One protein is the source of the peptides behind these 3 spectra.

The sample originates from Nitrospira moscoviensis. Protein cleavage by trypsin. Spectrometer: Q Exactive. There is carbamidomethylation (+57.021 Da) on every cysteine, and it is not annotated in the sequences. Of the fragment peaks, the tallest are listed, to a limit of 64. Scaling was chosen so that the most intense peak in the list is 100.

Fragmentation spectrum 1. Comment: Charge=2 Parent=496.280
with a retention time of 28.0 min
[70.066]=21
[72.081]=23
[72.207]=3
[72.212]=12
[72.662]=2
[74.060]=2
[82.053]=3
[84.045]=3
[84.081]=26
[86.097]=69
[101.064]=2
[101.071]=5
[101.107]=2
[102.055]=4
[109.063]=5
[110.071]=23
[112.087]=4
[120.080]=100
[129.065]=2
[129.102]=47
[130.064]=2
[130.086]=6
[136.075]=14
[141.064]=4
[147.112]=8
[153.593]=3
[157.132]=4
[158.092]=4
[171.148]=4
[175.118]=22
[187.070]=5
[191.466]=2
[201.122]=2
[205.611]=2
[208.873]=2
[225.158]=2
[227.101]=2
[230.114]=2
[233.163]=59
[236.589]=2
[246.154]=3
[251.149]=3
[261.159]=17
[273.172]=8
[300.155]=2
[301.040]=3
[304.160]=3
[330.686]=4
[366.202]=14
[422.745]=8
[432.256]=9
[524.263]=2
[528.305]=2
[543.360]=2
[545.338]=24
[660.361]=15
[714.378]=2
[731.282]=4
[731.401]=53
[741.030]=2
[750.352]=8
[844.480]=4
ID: FLADIKER
Reliability: 99%
Other possibilities: none
Marked peaks: F immonium at 120.080 | L/I immonium at 86.097 | a2 at 233.163 | y6 at 731.401 | K-NH3 immonium at 84.081 | y4 at 545.338 | y1 at 175.118 | b2 at 261.159 | y5 at 660.361 | y6^2 at 366.202 | y3 at 432.256 | y4^2 at 273.172 | y7^2 at 422.745 | int AD at 187.070 | y1-NH3 at 158.092 | R-NH3 immonium at 112.087 | y5^2 at 330.686 | y7 at 844.480 | E immonium at 102.055 | y2 at 304.160 | E-H2O immonium at 84.045 | int LAD at 300.155 | K immonium at 101.107 | y6-NH3 at 714.378

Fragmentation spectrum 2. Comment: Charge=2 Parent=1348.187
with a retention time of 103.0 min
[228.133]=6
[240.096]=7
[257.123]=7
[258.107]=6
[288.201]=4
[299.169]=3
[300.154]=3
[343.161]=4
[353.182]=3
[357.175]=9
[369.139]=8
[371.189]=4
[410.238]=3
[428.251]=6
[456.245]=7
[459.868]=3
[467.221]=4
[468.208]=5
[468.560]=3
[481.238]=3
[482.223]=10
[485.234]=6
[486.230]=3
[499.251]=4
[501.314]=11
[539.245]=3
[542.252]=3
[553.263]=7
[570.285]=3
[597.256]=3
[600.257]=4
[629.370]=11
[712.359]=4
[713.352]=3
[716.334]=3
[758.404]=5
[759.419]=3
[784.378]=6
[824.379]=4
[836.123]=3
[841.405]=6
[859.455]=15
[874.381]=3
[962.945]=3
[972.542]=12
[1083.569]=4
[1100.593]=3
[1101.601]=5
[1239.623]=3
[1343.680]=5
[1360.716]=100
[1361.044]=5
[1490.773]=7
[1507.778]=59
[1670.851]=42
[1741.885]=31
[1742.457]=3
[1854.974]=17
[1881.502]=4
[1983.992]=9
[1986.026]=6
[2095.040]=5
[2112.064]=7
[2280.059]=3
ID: GLADVQQELAYFPYQLTEQGGVIR
Reliability: 99%
Other possibilities: none
Marked peaks: y12 at 1360.716 | y13 at 1507.778 | y14 at 1670.851 | y15 at 1741.885 | y16 at 1854.974 | y8 at 859.455 | y9 at 972.542 | y6 at 629.370 | y5 at 501.314 | b4 at 357.175 | y17 at 1983.992 | int QE-H2O at 240.096 | int QQ at 257.123 | b5 at 456.245 | y13-NH3 at 1490.773 | y18 at 2112.064 | int VQ at 228.133 | a5 at 428.251 | b8 at 841.405 | int VQQE at 485.234 | int QE at 258.107 | y12-NH3 at 1343.680 | y18-NH3 at 2095.040 | y7 at 758.404 | int DVQ at 343.161 | y2 at 288.201 | y10-NH3 at 1083.569 | b7 at 712.359 | int QEL at 371.189 | int QQEL at 499.251 | b8-NH3 at 824.379 | int QEL-H2O at 353.182 | int LAD at 300.154 | y10 at 1100.593

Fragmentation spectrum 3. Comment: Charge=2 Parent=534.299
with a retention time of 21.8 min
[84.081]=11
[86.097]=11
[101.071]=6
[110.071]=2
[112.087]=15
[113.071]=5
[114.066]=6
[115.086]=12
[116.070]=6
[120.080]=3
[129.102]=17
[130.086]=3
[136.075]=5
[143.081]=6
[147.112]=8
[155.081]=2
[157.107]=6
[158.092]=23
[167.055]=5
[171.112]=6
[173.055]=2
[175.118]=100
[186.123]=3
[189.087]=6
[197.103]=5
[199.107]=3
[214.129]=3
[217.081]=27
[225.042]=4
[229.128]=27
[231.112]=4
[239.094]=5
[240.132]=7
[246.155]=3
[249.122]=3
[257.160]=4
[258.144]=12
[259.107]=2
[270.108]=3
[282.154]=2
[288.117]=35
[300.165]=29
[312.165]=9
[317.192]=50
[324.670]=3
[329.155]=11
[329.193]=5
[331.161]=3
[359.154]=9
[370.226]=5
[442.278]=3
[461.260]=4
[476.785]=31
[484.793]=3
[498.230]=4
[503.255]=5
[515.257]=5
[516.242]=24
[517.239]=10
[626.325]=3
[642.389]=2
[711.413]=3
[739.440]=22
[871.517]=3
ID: DGRPTVIPGR
Reliability: 99%
Other possibilities: none
Marked peaks: y1 at 175.118 | y9^2 at 476.785 | y1-NH3 at 158.092 | y7 at 739.440 | R-NH3 immonium at 112.087 | b3 at 329.155 | L/I immonium at 86.097 | y3-NH3 at 312.165 | y1-H2O at 157.107 | y3 at 329.193 | y7^2 at 370.226 | y2-H2O at 214.129 | b6 at 626.325 | y4 at 442.278 | b2 at 173.055 | y6 at 642.389

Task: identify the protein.
Chaperone protein DnaK (dnaK, A0A0K2GIK4).

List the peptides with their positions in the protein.
DGRPTVIPGR (21-30), GLADVQQELAYFPYQLTEQGGVIR (75-98), FLADIKER (231-238).

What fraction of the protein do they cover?
7% coverage, from 42 of 606 residues.